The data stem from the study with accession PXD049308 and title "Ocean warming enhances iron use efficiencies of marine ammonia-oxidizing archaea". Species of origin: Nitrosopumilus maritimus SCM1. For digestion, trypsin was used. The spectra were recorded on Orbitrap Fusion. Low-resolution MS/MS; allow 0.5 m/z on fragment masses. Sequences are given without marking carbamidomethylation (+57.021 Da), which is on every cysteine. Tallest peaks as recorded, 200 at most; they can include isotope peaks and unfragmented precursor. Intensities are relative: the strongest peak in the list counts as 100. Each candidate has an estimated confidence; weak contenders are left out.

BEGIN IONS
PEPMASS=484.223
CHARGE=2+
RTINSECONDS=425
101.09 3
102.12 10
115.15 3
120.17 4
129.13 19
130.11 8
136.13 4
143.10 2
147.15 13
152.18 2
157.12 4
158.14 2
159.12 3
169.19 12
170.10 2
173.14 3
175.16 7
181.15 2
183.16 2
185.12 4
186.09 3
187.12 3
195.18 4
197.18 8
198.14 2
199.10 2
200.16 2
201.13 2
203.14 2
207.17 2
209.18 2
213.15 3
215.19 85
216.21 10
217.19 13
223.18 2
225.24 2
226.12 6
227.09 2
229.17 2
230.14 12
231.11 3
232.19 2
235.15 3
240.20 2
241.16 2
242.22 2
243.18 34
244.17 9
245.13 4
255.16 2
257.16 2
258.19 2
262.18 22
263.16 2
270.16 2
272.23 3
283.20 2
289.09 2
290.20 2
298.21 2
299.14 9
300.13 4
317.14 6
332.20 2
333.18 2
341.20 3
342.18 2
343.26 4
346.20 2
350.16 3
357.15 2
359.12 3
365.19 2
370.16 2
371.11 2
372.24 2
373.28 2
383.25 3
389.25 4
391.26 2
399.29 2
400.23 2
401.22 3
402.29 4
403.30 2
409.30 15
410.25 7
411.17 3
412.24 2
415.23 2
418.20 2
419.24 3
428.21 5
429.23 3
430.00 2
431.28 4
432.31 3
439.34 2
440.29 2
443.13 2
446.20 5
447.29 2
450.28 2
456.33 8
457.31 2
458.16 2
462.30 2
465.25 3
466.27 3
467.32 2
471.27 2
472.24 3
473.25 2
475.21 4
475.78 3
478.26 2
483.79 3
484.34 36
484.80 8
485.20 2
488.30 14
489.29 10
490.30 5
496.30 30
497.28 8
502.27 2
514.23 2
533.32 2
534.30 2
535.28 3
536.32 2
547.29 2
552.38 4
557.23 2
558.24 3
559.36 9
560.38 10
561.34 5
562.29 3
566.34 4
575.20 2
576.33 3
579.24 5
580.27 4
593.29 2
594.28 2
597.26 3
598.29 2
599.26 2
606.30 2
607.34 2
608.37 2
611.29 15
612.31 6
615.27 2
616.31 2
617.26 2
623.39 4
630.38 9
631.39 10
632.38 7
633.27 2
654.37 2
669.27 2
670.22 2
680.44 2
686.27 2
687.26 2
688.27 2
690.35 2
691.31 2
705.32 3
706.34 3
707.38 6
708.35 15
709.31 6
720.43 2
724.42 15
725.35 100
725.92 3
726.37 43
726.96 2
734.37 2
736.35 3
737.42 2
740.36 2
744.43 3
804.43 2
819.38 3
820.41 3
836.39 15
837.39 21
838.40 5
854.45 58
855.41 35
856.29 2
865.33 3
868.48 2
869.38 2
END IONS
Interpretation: LENDSFDK (confidence 0.99)
Mods: none
Calculated monoisotopic mass: 966.4294 Da
Bonds covered: 7 of 7
Protein: Tetratricopeptide TPR_2 repeat protein (Nmar_0069, A9A560)
Taxon: Nitrosopumilus maritimus
Assignments:
120.17,immonium F
129.13,y1-18
147.15,y1
215.19,a2
243.18,b2
262.18,y2
357.15,b3
391.26,y3-18
409.30,y3
472.24,b4
478.26,y4-18
496.30,y4
497.28,y4+i
559.36,b5
611.29,y5
612.31,y5+i
706.34,b6
707.38,y6-18
708.35,y6-17
709.31,y6-17+i
725.35,y6
836.39,y7-18
837.39,y7-17
838.40,y7-17+i
854.45,y7
855.41,y7+i